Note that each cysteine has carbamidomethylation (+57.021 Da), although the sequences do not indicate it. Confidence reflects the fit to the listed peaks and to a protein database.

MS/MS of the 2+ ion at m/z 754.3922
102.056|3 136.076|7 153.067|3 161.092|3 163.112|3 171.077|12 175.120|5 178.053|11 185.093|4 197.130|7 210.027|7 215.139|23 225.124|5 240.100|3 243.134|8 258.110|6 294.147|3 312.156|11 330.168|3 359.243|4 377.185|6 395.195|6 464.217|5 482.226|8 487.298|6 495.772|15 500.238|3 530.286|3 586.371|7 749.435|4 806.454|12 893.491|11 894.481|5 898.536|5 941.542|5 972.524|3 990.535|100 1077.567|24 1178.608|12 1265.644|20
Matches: {"ELSTSPSGYVQALR": "very high"}
Molecular formula: C65H106N18O23 | Explained intensity: 75% | Bonds covered: 11 of 13 | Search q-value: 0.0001 | Order not shown by the fragments: E1-L2, A12-L13
Annotated peaks:
102.056|3[a1] 136.076|7[Imm-Y] 153.067|3[unknown] 161.092|3[unknown] 163.112|3[unknown] 171.077|12[unknown] 175.120|5[y1] 178.053|11[unknown] 185.093|4[internal-SP] 197.130|7[unknown] 210.027|7[unknown] 215.139|23[a2] 225.124|5[b2-H2O] 240.100|3[unknown] 243.134|8[b2] 258.110|6[unknown] 294.147|3[unknown] 312.156|11[b3-H2O] 330.168|3[b3] 359.243|4[y3] 377.185|6[unknown] 395.195|6[unknown] 464.217|5[unknown] 482.226|8[unknown] 487.298|6[y4] 495.772|15[y9²⁺] 500.238|3[b5-H2O] 530.286|3[y10-H2O²⁺] 586.371|7[y5] 749.435|4[y6] 806.454|12[y7] 893.491|11[y8] 894.481|5[unknown] 898.536|5[unknown] 941.542|5[unknown] 972.524|3[y9-H2O] 990.535|100[y9] 1077.567|24[y10] 1178.608|12[y11] 1265.644|20[y12]

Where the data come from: Proteins were cut into peptides with trypsin. Precursors were fragmented using HCD; instrument: Q Exactive.